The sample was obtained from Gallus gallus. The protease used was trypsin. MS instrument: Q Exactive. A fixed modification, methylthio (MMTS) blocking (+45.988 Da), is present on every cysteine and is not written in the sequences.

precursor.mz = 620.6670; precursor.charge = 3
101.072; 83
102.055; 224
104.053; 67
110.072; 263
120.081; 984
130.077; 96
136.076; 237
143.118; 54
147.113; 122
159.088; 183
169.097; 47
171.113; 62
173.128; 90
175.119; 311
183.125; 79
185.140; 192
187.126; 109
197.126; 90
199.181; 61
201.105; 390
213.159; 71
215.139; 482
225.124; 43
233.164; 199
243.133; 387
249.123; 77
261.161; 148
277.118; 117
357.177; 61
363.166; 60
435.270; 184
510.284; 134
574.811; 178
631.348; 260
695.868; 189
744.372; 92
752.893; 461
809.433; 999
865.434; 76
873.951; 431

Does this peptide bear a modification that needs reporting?
No, there is none to report.

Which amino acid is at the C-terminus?
Arginine (R).

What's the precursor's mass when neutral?
Computed: 1858.979 Da. Method: (m/z − 1.00728) × 3.

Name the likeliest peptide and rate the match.
LELNELEAIREDFLR 99%

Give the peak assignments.
| m/z | ion |
|---|---|
| 102.06 | imm. E |
| 120.08 | imm. F |
| 175.12 | y1 |
| 215.14 | a2 |
| 225.12 | b2-H2O |
| 233.16 | int(FL-CO) |
| 243.13 | b2 |
| 261.16 | int(FL) |
| 357.18 | int(ELN) |
| 435.27 | y3 |
| 510.28 | y8^2+ |
| 574.81 | y9^2+ |
| 631.35 | y10^2+ |
| 695.87 | y11^2+ |
| 744.37 | y12-NH3^2+ |
| 752.89 | y12^2+ |
| 809.43 | y13^2+ |
| 865.43 | y14-NH3^2+ |
| 873.95 | y14^2+ |

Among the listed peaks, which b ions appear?
b2.